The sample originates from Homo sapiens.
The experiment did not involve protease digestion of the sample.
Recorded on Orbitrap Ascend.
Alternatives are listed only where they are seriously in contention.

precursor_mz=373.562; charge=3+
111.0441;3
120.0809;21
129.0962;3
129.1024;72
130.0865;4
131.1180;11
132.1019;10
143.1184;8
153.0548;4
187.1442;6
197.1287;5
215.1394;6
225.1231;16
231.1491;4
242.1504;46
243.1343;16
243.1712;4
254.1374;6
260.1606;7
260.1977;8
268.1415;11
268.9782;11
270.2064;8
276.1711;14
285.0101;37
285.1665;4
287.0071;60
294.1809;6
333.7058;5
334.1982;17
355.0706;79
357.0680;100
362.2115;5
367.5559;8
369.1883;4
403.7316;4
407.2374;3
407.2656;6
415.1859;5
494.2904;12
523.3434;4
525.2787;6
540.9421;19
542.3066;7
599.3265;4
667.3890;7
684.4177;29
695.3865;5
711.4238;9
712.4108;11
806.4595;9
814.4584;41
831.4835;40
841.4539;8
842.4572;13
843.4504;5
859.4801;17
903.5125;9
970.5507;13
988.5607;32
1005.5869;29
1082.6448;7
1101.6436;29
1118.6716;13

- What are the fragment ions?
  immonium F = 120.0809 | y1 = 132.1019 | y2-NH3 = 243.1712 | y2 = 260.1977 | b2-NH3 = 268.1415 | b2 = 285.1665 | p-H2O(3+) = 367.5559 | y3 = 407.2656 | b8(2+) = 494.2904 | b4-NH3 = 525.2787 | b4 = 542.3066 | b5 = 599.3265 | a6 = 684.4177 | b6-NH3 = 695.3865 | b6 = 712.4108 | a7 = 831.4835 | b7-NH3 = 842.4572 | b7 = 859.4801 | b8-NH3 = 970.5507 | p = 1118.6716

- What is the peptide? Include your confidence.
  QREKGIFKL - 99%

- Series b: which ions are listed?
  b2, b4, b5, b6, b7 and b8.

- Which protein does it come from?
  ETS-related transcription factor Elf-1 (ELF1, P32519), residues 232 to 240; it is shared, with other genes numbering 2.

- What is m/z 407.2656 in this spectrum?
  The identity of the m/z 407.2656 peak is y3: the last 3 residues (FKL), charge 1+.